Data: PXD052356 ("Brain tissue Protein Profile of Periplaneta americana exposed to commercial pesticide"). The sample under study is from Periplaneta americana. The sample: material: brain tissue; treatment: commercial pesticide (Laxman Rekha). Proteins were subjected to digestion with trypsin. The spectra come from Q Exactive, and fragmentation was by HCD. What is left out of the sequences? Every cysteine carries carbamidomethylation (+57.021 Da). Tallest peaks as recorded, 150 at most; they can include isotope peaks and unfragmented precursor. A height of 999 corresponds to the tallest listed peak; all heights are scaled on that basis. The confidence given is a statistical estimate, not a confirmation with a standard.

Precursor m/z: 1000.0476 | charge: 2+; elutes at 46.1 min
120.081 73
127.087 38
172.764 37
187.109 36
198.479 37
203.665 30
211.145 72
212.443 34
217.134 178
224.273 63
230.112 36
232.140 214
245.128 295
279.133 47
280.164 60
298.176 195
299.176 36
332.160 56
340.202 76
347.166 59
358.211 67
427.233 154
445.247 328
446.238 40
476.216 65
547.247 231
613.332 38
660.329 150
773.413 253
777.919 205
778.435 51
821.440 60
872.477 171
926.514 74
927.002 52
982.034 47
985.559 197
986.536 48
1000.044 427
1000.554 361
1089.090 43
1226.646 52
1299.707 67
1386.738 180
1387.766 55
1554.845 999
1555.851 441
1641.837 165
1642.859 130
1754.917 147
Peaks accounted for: 232.140 -> y2 +GR; 347.166 -> y3 +N[Deamidated]; 476.216 -> y4 +E; 547.247 -> y5 +A; 660.329 -> y6 +L; 773.413 -> y7 +L; 872.477 -> y8 +V; 985.559 -> y9 +L; 1299.707 -> y12 +SNL; 1386.738 -> y13 +S; 1554.845 -> y15 +PA; 777.919 -> y15²⁺; 821.440 -> y16²⁺ +S; 926.514 -> y18²⁺ +PL; 245.128 -> b2 +FP; 358.211 -> b3 +L; 445.247 -> b4 +S; 613.332 -> b6 +PA; 340.202 -> b3-H2O; 427.233 -> b4-H2O; 217.134 -> a2; 1000.044 -> prec²⁺; 211.145 -> int PL; 280.164 -> int PLS-H2O; 298.176 -> int PLS; 120.081 -> imm. F; 299.176 -> int PLS iso1; 1000.554 -> prec²⁺ iso1; 1555.851 -> y15 iso1
Call: FPLSPASSNLLVLLAEN[Deamidated]GR (confidence 99%)
Chemical formula: C90H147N23O28; Bonds covered: 14 of 18; From protein: Oligomycin sensitivity conferral protein (ANN_24595, A0ABQ8S3U2); Species: Periplaneta americana